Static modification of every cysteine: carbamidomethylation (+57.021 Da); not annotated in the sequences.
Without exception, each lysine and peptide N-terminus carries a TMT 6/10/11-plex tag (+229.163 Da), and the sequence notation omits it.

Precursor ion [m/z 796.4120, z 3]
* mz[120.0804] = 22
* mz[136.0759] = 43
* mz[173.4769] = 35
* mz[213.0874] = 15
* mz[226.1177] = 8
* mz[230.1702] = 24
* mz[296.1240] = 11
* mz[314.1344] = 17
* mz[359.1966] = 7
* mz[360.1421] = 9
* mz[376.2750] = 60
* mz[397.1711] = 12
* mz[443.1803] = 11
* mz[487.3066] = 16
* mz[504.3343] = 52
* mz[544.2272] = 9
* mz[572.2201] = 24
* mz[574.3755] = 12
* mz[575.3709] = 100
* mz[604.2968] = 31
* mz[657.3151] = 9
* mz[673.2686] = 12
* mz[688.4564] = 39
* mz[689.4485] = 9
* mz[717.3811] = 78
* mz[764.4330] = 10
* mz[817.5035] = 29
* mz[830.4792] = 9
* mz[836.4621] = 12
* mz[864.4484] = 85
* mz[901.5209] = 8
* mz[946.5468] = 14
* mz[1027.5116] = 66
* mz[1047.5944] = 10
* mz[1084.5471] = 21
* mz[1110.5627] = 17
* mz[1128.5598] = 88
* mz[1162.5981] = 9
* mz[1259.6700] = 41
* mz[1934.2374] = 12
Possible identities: {"DCVLFYTPDTEELAQK": 0.99}
Mass error: +0.4 ppm
Explained intensity: 81%
Bonds covered: 12 of 15
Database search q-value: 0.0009
Assigned peaks:
* 120.08 = immonium F
* 136.08 = immonium Y
* 213.09 = int(PD)
* 230.17 = tag ion
* 296.12 = int(TPD-H2O)
* 314.13 = int(TPD)
* 360.14 = int(TEE)
* 376.28 = y1
* 443.18 = int(PDTE)
* 487.31 = y2-NH3
* 504.33 = y2
* 572.22 = int(PDTEE)
* 575.37 = y3
* 604.30 = b3
* 688.46 = y4
* 717.38 = b4
* 817.50 = y5
* 864.45 = b5
* 946.55 = y6
* 1027.51 = b6
* 1047.59 = y7
* 1128.56 = b7
* 1259.67 = y9

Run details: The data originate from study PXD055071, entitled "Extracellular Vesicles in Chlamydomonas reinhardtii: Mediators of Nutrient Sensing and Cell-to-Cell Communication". The sample was obtained from Chlamydomonas reinhardtii. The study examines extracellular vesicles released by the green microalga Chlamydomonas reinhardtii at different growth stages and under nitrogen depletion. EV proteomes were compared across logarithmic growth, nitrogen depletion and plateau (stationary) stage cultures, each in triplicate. Conditions of this sample: material: extracellular vesicles from culture medium. The enzyme used for digestion was trypsin. The spectra come from Orbitrap Fusion, and fragmentation was by HCD.